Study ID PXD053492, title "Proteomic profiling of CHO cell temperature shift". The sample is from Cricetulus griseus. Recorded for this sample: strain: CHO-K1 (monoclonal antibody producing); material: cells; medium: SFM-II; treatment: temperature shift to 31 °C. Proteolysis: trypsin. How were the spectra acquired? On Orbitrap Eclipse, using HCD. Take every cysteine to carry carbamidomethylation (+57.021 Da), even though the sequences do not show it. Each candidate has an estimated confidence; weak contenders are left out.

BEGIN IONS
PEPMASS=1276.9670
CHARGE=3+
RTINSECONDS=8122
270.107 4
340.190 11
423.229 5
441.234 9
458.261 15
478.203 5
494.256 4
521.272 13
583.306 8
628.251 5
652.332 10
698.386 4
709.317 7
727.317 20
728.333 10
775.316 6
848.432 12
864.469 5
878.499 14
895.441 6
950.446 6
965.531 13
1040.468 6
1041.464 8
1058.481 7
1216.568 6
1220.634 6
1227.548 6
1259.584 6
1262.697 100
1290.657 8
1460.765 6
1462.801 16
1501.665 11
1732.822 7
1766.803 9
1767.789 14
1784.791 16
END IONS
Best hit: EQPGDTVPSAQEDFPSVPLETAASLPSLSPLSTVSFK (about even, 60%); else another sequence or form (about even, 40%)
Annotated peaks: 878.499 [y8] | 965.531 [y9] | 1262.697 [y12] | 1462.801 [y14] | 628.251 [b6] | 727.317 [b7] | 1501.665 [b14] | 1784.791 [b17] | 709.317 [b7-18] | 1766.803 [b17-18] | 1767.789 [b17-17] | 270.107 [int(PGD)] | 441.234 [int(PLET)] | 583.306 [int(PLETAA)]